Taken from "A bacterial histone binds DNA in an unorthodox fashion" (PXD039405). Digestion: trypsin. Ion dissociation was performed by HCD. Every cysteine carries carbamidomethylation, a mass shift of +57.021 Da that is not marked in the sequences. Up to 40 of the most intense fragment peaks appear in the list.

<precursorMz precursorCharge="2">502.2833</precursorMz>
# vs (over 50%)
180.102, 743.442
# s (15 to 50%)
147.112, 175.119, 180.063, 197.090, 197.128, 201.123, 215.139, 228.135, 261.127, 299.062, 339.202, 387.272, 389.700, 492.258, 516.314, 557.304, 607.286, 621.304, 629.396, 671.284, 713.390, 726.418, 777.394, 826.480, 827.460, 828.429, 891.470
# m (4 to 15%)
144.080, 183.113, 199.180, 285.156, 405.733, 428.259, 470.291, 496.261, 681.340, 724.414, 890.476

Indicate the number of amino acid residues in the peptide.
Its length is 8 residues.

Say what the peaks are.
175.12 = y1 | 197.13 = b2-CH4SO | 261.13 = b2 | 387.27 = y3 | 516.31 = y4 | 629.40 = y5 | 726.42 = y6-NH3 | 743.44 = y6 | 826.48 = y7-CH4SO | 890.48 = y7

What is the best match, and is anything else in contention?
1) LM(ox)NLELVR | confident

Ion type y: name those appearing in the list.
y1, y3, y4, y5, y6 and y7.

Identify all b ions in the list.
b2.

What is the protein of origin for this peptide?
Nicotinate-nucleotide adenylyltransferase (AZI87_00495, A0A161PSU5, Bdellovibrio bacteriovorus), residues 213 to 220 (other genes whose proteins hold it: 3).